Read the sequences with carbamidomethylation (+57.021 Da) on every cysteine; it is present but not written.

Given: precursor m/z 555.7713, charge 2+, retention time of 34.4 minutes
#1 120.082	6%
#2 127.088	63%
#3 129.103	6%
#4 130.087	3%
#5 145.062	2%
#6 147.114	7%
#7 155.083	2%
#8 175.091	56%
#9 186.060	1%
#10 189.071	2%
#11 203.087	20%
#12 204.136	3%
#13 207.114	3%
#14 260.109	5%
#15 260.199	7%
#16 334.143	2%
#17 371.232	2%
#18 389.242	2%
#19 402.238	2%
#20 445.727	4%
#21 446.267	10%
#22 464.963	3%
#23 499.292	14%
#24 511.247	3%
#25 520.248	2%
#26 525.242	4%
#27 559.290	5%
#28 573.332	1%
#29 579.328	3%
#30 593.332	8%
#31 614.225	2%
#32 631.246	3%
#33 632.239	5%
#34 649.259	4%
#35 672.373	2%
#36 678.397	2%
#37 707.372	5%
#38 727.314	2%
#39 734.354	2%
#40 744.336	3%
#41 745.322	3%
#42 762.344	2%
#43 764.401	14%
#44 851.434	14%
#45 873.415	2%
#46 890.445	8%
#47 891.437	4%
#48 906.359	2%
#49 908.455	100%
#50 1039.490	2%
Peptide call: AMGSGNFGEIK
Match confidence: near certain
Mods: none; Chemical formula: C47H75N13O16S; Theoretical neutral mass: 1109.5175 Da; Error: +9.4 ppm; Bonds covered: 10 of 10; Order not fixed by the main ion series: none
Peak identities: 120.082: F immonium | 129.103: y1-H2O+ | 130.087: y1-NH3+ | 145.062: internal GS | 147.114: y1+ | 175.091: a2+ | 189.071: internal MG | 203.087: b2+ | 260.109: b3+ | 260.199: y2+ | 334.143: internal FGE | 371.232: y3-H2O+ | 389.242: y3+ | 445.727: y9-H2O++ | 446.267: y4+ | 511.247: y10-H2O++ | 520.248: y10++ | 593.332: y5+ | 707.372: y6+ | 764.401: y7+ | 851.434: y8+ | 890.445: y9-H2O+ | 908.455: y9+ | 1039.490: y10+

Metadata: The sample was taken from Homo sapiens. Fragmentation method: HCD.